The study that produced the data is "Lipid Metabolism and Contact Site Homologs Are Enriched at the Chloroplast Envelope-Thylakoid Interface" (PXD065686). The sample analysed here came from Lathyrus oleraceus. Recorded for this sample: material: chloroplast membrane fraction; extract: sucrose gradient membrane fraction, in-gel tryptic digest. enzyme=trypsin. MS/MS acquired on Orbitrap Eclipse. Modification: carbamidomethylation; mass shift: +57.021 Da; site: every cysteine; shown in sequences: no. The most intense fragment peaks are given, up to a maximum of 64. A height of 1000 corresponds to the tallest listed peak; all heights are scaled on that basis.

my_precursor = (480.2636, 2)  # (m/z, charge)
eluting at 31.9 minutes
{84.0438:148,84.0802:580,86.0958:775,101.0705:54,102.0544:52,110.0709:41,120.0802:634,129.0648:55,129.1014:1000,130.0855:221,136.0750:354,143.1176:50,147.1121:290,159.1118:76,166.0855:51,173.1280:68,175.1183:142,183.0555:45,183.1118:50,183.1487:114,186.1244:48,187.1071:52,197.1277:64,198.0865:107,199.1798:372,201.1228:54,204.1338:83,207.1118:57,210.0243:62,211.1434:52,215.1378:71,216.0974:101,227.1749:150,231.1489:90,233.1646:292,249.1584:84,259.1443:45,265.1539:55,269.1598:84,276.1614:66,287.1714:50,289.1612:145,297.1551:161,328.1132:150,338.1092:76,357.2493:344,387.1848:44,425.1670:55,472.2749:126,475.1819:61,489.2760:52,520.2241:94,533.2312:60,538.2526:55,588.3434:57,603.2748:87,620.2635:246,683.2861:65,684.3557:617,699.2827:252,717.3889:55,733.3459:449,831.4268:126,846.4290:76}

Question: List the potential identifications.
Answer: KFPDDPIK, very high

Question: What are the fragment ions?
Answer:
84.0802 immonium K-NH3
86.0958 immonium L/I
120.0802 immonium F
129.1014 y1-H2O
130.0855 y1-NH3
147.1121 y1
259.1443 b2-NH3
328.1132 internal-PDD
357.2493 y3
425.1670 internal-PDDP
472.2749 y4
475.1819 internal-FPDD
538.2526 internal-PDDPI
603.2748 b5
684.3557 y6
831.4268 y7

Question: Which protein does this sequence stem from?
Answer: Uncharacterized protein (KIW84_015818, A0A9D5H117, Pisum sativum), residues 441 to 448.